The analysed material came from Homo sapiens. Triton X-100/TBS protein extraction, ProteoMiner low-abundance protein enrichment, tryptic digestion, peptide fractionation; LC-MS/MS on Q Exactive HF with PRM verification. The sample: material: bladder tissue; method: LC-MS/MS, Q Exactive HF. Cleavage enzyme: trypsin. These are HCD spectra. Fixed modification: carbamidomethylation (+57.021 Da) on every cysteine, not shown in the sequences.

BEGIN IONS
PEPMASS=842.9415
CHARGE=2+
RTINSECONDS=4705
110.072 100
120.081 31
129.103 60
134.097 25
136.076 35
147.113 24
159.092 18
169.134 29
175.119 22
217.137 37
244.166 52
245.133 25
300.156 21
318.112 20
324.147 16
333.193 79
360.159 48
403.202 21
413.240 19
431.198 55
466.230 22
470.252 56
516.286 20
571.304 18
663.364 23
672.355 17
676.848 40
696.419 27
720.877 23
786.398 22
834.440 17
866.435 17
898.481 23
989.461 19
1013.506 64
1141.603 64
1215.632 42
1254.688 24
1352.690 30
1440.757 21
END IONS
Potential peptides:
  LMDALKDSDLLHWK - 0.99
Chemical formula: C76H121N19O22S
Calculated mass: 1683.8654 Da
Error: +1.8 ppm
Bond coverage: 11 of 13
Organism: Homo sapiens
Residues whose order the peaks leave open: S8-D9
Peak assignments: 147.113 y1 +K, 333.193 y2 +W, 470.252 y3 +H, 696.419 y5 +LL, 898.481 y7 +SD, 1013.506 y8 +D, 1141.603 y9 +K, 571.304 y9^2, 1254.688 y10 +L, 663.364 y11^2 +A, 1440.757 y12 +D, 720.877 y12^2, 786.398 y13^2 +M, 245.133 b2 +LM, 360.159 b3 +D, 431.198 b4 +A, 989.461 b9, 1215.632 b11 +LL, 1352.690 b12 +H, 676.848 b12^2, 129.103 y1-18, 217.137 a2, 403.202 a4, 300.156 internal DAL, 318.112 internal MDA, 324.147 internal HW, 110.072 imm H, 159.092 imm W